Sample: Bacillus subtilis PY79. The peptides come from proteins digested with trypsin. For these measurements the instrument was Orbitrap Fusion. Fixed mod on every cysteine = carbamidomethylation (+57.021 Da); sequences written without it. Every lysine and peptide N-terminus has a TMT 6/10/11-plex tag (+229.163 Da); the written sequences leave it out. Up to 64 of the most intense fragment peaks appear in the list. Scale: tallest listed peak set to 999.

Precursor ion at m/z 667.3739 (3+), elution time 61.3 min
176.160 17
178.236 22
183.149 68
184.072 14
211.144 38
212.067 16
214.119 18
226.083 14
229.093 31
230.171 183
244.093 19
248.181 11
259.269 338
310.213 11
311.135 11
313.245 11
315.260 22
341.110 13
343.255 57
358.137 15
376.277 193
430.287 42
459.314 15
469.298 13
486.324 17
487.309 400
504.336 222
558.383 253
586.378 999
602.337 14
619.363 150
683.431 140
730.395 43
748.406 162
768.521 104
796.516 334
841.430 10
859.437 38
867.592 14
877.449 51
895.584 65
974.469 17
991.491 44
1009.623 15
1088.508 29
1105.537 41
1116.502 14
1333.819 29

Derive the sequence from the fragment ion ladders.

The precursor sits at m/z 667.3739 with charge 3+, so the neutral mass is 1999.100 Da.

y series, C-terminal residue first, counted from water plus a proton (19.018):
y1 376.277: +357.259 = K(+229.16)
y2 504.336: +128.059 = Q
y3 619.363: +115.027 = D
y4 748.406: +129.043 = E
y5 877.449: +129.043 = E
y6 991.491: +114.042 = N
y7 1105.537: +114.046 = N
The last y ion falls 894.57 short of MH+, which corresponds to a stretch that the mass alone does not identify

In the b series, reading runs from the N-terminus and begins at a proton (1.007):
b1 343.255: +342.248 = L/I with the terminal +229.16
b2 430.287: +87.032 = S
b3 487.309: +57.022 = G
b4 586.378: +99.069 = V
b5 683.431: +97.053 = P
b6 796.516: +113.085 = L/I
b7 895.584: +99.068 = V
b8 1009.623: +114.039 = N

Matched to ISGVPIVNNEEDQK, 1999.099 Da calc. The mass differences alone cannot distinguish L from I.

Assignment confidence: 99%
Assignments: 586.378 = b4, 487.309 = b3, 796.516 = b6, 558.383 = a4, 504.336 = y2, 376.277 = y1, 230.171 = tag ion, 748.406 = y4, 619.363 = y3, 683.431 = b5, 768.521 = a6, 183.149 = internal-PI-28, 895.584 = b7, 343.255 = b1, 877.449 = y5, 991.491 = y6, 730.395 = y4-18, 430.287 = b2, 1105.537 = y7, 211.144 = internal-PI, 859.437 = y5-18, 229.093 = internal-NN, 1088.508 = y7-17, 315.260 = a1, 244.093 = internal-NE, 214.119 = internal-VN, 486.324 = y2-18, 974.469 = y6-17, 358.137 = internal-NNE, 1009.623 = b8, 459.314 = a3, 867.592 = a7, 602.337 = y3-17, 226.083 = internal-NE-18, 469.298 = b3-18, 310.213 = internal-VPI